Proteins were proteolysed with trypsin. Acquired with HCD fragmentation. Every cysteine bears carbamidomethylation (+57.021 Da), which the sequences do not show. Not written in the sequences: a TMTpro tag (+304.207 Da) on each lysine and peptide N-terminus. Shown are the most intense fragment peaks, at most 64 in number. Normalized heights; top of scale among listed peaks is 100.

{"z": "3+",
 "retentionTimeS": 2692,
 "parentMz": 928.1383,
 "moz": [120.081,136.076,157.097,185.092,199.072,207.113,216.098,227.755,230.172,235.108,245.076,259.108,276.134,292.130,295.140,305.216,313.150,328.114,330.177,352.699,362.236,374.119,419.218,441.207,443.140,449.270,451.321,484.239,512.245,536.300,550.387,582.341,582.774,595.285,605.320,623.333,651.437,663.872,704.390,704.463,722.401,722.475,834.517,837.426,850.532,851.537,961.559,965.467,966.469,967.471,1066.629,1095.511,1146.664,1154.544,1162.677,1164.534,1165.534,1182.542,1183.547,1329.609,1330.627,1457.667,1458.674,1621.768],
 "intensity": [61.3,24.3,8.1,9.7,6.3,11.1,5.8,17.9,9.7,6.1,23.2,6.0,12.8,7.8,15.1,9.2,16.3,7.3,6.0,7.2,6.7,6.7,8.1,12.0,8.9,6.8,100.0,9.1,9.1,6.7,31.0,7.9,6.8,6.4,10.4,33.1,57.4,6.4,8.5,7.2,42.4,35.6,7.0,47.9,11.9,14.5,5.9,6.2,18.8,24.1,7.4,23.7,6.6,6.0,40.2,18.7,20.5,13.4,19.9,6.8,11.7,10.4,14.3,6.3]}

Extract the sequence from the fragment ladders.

With a charge of 3+, the precursor at m/z 928.1383 amounts to 2781.393 Da as a neutral molecule.

Reading from the C-terminal end, the y series starts at water plus a proton (19.018):
y1 451.321: +432.303 = K(+304.21)
y2 550.387: +99.066 = V
y3 651.437: +101.050 = T
y4 722.475: +71.038 = A
y5 850.532: +128.057 = Q
y? 1162.677: +312.145 = a gap, left open
MH+ - last y ion: 1619.72 = a gap, left open

Reading from the N-terminal end, the b series starts at a proton (1.007):
b1 362.236: +361.229 = G with the terminal +304.21
b2 449.270: +87.034 = S
b3 536.300: +87.030 = S
b4 623.333: +87.033 = S
b5 722.401: +99.068 = V
b6 837.426: +115.025 = D
b7 966.469: +129.043 = E
b8 1095.511: +129.042 = E
b9 1182.542: +87.031 = S
b10 1329.609: +147.067 = F
b11 1457.667: +128.058 = Q

Across the two ladders, b 1457.667 to the complement of y 1162.677: 163.06 = Y

From these steps alone: GSSSVDEESFQY[312.145 Da]QATVK.

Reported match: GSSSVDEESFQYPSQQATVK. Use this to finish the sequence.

312.145: PSQ, 312.143 by calculation
Its calculated mass is 2781.395 Da, and the precursor gives 2781.393.

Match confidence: 0.99
Marked peaks: 120.08 is F immonium; 136.08 is Y immonium; 157.10 is internal PS-CO; 185.09 is internal PS; 207.11 is internal SF-CO; 216.10 is internal SQ; 235.11 is internal SF; 245.08 is internal DE; 276.13 is internal FQ; 292.13 is internal QY; 295.14 is internal PSQ-H2O; 305.22 is whole tag; 313.15 is internal PSQ; 362.24 is b1; 374.12 is internal DEE; 441.21 is internal PSQQ; 449.27 is b2; 451.32 is y1; 512.25 is internal PSQQA; 536.30 is b3; 550.39 is y2; 605.32 is b4-H2O; 623.33 is b4; 651.44 is y3; 704.39 is b5-H2O; 704.46 is y4-H2O; 722.40 is b5; 722.48 is y4; 837.43 is b6; 850.53 is y5; 961.56 is y6-NH3; 966.47 is b7; 1095.51 is b8; 1154.54 is a9; 1162.68 is y8; 1164.53 is b9-H2O; 1165.53 is b9-H2O isotope; 1182.54 is b9; 1329.61 is b10; 1457.67 is b11; 1458.67 is b11 isotope